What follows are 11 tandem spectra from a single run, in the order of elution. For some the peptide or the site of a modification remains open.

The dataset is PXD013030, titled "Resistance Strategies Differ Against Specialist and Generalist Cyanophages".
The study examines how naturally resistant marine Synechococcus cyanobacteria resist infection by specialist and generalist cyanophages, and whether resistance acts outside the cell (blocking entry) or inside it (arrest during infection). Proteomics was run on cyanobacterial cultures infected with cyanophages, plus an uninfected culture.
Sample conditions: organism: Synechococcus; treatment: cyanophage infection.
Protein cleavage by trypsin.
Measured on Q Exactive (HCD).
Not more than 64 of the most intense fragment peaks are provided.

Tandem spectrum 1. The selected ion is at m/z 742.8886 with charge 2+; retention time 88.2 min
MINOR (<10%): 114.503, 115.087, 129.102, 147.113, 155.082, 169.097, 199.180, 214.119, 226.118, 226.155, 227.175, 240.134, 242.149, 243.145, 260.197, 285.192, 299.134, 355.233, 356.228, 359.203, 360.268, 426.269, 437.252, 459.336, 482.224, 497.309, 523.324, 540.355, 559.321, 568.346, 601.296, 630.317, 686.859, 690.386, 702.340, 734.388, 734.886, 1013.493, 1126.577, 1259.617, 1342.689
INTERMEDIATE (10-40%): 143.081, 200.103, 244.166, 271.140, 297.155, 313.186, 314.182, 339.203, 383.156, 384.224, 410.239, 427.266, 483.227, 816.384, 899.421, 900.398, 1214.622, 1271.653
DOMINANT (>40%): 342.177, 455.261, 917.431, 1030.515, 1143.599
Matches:
1. AAAGALITNTNS[+27.9949]QPK: 85%
Mods: formylation on S12; Precursor mass error: -0.3 ppm; Matched intensity: 73%
Peak identities:
115.09 a2
129.10 y1-H2O
143.08 b2
147.11 y1
199.18 int(LI-CO)
200.10 int(AAG)
214.12 b3
226.12 int(QP)
226.16 y2-H2O
227.18 int(LI)
242.15 int(GAL)
243.15 a4
244.17 y2
271.14 b4
313.19 int(AGAL)
314.18 a5
342.18 b5
355.23 int(GALI)
427.27 a6
437.25 b6-H2O
455.26 b6
568.35 b7
601.30 y5
702.34 y6
816.38 y7
899.42 y8-H2O
900.40 y8-NH3
917.43 y8
1013.49 y9-NH3
1030.52 y9
1126.58 y10-NH3
1143.60 y10
1271.65 y12
1342.69 y13

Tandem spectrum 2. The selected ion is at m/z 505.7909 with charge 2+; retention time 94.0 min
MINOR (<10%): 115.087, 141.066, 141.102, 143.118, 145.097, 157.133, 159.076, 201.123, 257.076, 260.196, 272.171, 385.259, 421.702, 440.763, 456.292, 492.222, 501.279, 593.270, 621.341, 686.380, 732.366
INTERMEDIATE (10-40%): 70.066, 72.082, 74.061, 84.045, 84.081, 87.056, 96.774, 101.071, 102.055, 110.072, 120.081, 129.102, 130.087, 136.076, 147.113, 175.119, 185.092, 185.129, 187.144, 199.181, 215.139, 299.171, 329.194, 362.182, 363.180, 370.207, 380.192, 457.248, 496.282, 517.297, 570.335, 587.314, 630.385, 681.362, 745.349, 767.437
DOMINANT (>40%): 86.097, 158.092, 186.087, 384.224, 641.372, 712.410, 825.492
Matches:
1. [+57.0215]-GALAAIQGPR: 70%
Peak identities:
70.07 imm. P
84.05 imm. Q-NH3
86.10 imm. L/I
87.06 a1
101.07 imm. Q
157.13 int(AL-CO)
158.09 a2
175.12 y1
185.13 int(AL)
186.09 b2
272.17 y2
299.17 b3
329.19 y3
370.21 b4
384.22 int(AAIQ)
457.25 y4
570.34 y5
641.37 y6
712.41 y7
825.49 y8

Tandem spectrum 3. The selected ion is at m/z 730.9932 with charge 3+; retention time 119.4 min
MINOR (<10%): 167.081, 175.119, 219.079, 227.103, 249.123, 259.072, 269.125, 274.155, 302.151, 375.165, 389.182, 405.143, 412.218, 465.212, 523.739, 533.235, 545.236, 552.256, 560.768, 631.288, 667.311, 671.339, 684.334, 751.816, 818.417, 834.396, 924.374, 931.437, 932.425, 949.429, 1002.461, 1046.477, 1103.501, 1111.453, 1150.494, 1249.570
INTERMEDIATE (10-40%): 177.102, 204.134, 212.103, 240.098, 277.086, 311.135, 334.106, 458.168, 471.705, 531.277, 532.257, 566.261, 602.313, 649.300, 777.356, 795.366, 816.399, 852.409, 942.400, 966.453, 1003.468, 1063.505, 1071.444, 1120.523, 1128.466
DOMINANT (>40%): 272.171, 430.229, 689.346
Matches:
1. [+57.0215]-FPYTTQM[+15.9949]EGPNYSATPEGK: 65%
Peak identities:
177.10 a1
204.13 y2
212.10 int(PN)
227.10 int(PE)
259.07 int(M[+15.9949]E-H2O)
269.13 int(GPN)
274.16 a2
277.09 int(M[+15.9949]E)
302.15 b2
334.11 int(M[+15.9949]EG)
375.17 int(PNY)
405.14 int(QM[+15.9949]E)
412.22 y4-H2O
430.23 y4
465.21 b3
523.74 y10-NH3++
531.28 y5
532.26 y10++
533.24 int(PNYSA)
552.26 y11-NH3++
560.77 y11++
566.26 b4
602.31 y6
649.30 b5-H2O
667.31 b5
671.34 y7-H2O
689.35 y7
777.36 b6-H2O
795.37 b6
834.40 y8-H2O
852.41 y8
942.40 b7
949.43 y9-NH3
966.45 y9
1046.48 y10-NH3
1063.51 y10
1071.44 b8
1103.50 y11-NH3
1120.52 y11
1128.47 b9
1249.57 y12

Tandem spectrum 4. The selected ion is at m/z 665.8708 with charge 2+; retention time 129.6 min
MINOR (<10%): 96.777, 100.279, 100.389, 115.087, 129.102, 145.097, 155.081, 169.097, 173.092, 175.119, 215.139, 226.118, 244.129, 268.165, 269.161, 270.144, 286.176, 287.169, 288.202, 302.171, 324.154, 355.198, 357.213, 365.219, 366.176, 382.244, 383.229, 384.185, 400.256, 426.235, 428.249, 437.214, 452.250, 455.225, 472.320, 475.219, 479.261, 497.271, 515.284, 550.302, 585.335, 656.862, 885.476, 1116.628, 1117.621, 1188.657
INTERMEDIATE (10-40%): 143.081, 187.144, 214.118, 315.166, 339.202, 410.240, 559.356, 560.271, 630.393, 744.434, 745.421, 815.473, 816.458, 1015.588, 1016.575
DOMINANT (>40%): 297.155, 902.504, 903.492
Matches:
1. AAATISAN[+0.9840]ASAIIR: 98%
Mods: deamidation on N8; Precursor mass error: +1.4 ppm; Matched intensity: 70%
Peak identities:
115.09 a2
143.08 b2
145.10 int(AT-CO)
155.08 int(AT-H2O)
173.09 int(AT)
175.12 y1
187.14 int(TI-CO)
214.12 b3
215.14 int(TI)
226.12 int(AAT-H2O)
244.13 int(AAT)
268.17 int(ATI-H2O)
286.18 int(ATI)
287.17 a4
288.20 y2
297.16 b4-H2O
302.17 int(TIS)
315.17 b4
357.21 int(AATI)
400.26 a5
410.24 b5-H2O
428.25 b5
452.25 y9++
472.32 y4
497.27 b6-H2O
515.28 b6
550.30 y11-H2O++
559.36 y5
630.39 y6
656.86 prec-H2O++
745.42 y7
816.46 y8
885.48 y9-H2O
903.49 y9
1016.58 y10
1117.62 y11
1188.66 y12

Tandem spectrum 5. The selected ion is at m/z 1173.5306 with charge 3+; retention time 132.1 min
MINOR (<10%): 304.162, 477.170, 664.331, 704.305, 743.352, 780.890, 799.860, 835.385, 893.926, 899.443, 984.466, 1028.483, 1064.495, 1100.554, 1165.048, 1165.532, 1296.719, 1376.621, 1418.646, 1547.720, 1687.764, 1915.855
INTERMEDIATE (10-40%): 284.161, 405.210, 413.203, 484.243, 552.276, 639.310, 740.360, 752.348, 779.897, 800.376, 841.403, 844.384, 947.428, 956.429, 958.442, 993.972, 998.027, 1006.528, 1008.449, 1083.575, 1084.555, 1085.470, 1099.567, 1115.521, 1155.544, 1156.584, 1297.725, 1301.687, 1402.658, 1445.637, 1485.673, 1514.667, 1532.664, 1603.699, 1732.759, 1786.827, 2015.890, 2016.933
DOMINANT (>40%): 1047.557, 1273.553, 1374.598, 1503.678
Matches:
1. SDATTEVKDPATDATP[+15.9949]AVEASATTSEDTTSFTER: 75%
Peak identities:
284.16 int(P[+15.9949]AV)
304.16 y2
405.21 y3
413.20 int(P[+15.9949]AVE)
552.28 y4
639.31 y5
704.31 b7
740.36 y6
752.35 b15++
799.86 b16-H2O++
835.39 b17-H2O++
841.40 y7
844.38 b17++
893.93 b18++
947.43 b9
956.43 y8
958.44 b19++
993.97 b20++
1008.45 y19++
1028.48 b21-H2O++
1064.50 b22-NH3++
1085.47 y9
1115.52 b11
1165.05 b24-H2O++
1165.53 b24-NH3++
1273.55 y11
1374.60 y12
1445.64 y13
1485.67 b15-H2O
1503.68 b15
1514.67 y14-H2O
1532.66 y14
1603.70 y15
1687.76 b17
1732.76 y16
1786.83 b18
1915.86 b19
2015.89 y19

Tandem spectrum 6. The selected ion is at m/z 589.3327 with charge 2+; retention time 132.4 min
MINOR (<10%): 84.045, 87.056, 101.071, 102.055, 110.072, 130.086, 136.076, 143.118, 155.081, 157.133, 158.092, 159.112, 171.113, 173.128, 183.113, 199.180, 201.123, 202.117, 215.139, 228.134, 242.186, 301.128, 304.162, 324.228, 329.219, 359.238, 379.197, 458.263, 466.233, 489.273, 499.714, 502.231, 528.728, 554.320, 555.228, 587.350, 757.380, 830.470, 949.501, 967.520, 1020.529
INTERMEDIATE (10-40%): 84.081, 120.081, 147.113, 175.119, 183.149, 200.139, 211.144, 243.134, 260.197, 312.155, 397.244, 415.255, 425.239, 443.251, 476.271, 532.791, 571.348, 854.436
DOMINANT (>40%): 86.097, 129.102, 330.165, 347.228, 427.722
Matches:
1. ISFDKIDAIR: 85%
Mods: none; Precursor mass error: +0.5 ppm; Matched intensity: 17%; Termini: one end was not made by the enzyme
Peak identities:
84.08 imm. K-NH3
86.10 imm. L/I
120.08 imm. F
158.09 y1-NH3
173.13 a2
175.12 y1
183.11 b2-H2O
201.12 b2
359.24 y3
489.27 y8++
532.79 y9++
587.35 y5
830.47 y7

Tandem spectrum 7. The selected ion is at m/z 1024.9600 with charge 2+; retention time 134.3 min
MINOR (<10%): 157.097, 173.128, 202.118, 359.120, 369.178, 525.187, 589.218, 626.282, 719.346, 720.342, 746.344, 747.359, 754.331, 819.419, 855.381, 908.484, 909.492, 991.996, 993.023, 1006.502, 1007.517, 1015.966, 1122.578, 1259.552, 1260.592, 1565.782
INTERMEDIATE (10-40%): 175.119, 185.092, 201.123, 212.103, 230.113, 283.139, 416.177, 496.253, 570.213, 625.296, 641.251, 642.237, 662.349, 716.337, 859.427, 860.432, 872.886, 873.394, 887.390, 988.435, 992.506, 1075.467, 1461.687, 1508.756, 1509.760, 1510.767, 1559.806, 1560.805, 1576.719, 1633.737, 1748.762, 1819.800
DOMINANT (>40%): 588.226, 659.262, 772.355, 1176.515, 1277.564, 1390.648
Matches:
1. [+57.0215]-ATADGDALTTSTDFEGTYR: 55%
Peak identities:
175.12 y1
202.12 a2
212.10 b2-H2O
230.11 b2
283.14 b3-H2O
359.12 int(ADGD)
416.18 b4
496.25 y4
570.21 b6-H2O
588.23 b6
625.30 y5
641.25 b7-H2O
659.26 b7
754.33 b8-H2O
772.36 b8
855.38 b9-H2O
873.39 b9
887.39 y7
988.44 y8
1075.47 y9
1176.52 y10
1390.65 y12
1461.69 y13
1576.72 y14
1633.74 y15
1748.76 y16
1819.80 y17

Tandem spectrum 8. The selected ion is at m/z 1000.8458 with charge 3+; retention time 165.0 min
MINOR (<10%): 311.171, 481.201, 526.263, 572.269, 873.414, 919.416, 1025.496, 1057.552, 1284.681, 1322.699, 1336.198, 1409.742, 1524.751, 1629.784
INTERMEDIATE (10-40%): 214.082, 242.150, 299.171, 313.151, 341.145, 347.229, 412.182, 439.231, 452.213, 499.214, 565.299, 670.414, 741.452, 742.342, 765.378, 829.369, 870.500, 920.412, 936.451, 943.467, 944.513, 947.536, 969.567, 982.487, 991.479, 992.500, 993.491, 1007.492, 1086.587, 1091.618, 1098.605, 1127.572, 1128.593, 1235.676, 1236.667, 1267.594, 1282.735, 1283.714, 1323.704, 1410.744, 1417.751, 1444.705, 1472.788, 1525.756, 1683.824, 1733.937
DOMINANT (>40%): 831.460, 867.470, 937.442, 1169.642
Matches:
1. [+57.0215]-SSVPNEASPVNQPPEQIAEVEAPVVEVK: 35%
Peak identities:
214.08 b2-H2O
311.17 int(VPN)
313.15 b3-H2O
341.15 int(PNE)
412.18 int(PNEA)
439.23 int(PVNQ)
452.21 int(QPPE)
499.21 int(PNEAS)
565.30 int(PPEQI)
670.41 y6
741.45 y7
742.34 b7
829.37 b8
867.47 y16++
870.50 y8
969.57 y9
1007.49 b10-H2O
1025.50 b10
1086.59 y20++
1098.61 y10
1169.64 y11
1267.59 b12
1282.74 y12
1733.94 y16

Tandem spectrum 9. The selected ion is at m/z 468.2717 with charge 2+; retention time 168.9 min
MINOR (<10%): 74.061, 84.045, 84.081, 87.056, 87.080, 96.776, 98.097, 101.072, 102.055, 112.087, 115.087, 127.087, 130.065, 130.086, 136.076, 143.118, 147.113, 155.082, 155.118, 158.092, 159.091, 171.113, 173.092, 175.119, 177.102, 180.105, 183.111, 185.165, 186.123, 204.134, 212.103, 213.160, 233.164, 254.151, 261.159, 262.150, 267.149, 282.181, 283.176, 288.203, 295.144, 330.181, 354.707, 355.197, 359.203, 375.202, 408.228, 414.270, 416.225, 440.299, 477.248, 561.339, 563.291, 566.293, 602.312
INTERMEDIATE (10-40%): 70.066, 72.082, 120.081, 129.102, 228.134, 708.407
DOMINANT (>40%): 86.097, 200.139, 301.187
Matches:
1. [+57.0215]-GLFFIPGK: 70%
Peak identities:
70.07 imm. P
84.08 imm. K-NH3
86.10 imm. L/I
87.06 a1
120.08 imm. F
127.09 int(PG-CO)
129.10 y1-H2O
130.09 y1-NH3
147.11 y1
155.08 int(PG)
186.12 y2-H2O
200.14 a2
204.13 y2
228.13 b2
233.16 int(LF-CO)
261.16 int(LF)
267.15 int(FF-CO)
283.18 y3-H2O
295.14 int(FF)
301.19 y3
354.71 y6++
375.20 b3
408.23 int(LFF)
414.27 y4
561.34 y5
708.41 y6

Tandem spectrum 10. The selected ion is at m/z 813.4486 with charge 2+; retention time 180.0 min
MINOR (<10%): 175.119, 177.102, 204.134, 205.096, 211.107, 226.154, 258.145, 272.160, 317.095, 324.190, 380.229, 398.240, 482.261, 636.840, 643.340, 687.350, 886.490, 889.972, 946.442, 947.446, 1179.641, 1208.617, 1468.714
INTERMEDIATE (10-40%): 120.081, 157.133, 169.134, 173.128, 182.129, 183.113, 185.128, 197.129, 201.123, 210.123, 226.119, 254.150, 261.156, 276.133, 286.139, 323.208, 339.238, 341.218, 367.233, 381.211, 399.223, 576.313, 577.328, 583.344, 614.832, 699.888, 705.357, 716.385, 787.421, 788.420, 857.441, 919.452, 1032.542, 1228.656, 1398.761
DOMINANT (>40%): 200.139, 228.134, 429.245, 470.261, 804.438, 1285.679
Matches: none found

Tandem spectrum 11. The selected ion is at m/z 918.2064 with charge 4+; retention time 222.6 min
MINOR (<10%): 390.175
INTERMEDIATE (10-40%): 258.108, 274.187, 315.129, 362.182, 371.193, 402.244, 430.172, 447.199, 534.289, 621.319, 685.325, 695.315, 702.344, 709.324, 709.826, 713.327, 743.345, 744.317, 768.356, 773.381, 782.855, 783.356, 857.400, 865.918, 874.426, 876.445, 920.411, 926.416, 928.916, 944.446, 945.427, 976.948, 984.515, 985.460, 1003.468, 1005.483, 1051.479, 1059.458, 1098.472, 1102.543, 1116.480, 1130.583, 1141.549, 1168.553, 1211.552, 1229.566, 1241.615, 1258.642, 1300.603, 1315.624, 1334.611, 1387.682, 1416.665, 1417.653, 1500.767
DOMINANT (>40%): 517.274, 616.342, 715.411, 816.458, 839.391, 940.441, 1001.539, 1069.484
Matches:
1. EEAEREISN[+0.9840]GIANADQQLAQLEQEGQTVVDQVR as its M+1 isotope: 90%
Mods: deamidation on N9; Matched intensity: 61%
Peak identities:
258.11 int(EQ)
274.19 y2
315.13 int(ADQ)
371.19 int(QLE)
402.24 y3
517.27 y4
616.34 y5
715.41 y6
743.35 b14++
744.32 b6
816.46 y7
839.39 b7-H2O
857.40 b7
920.41 b17-NH3++
926.42 b8-H2O
928.92 b17++
976.95 b18-NH3++
984.52 y9-NH3
985.46 b18++
1001.54 y9
1059.46 b9
1098.47 b10-H2O
1116.48 b10
1130.58 y10
1141.55 b21++
1211.55 b11-H2O
1229.57 b11
1241.62 y11-NH3
1258.64 y11
1300.60 b12
1334.61 b24++
1387.68 y12
1500.77 y13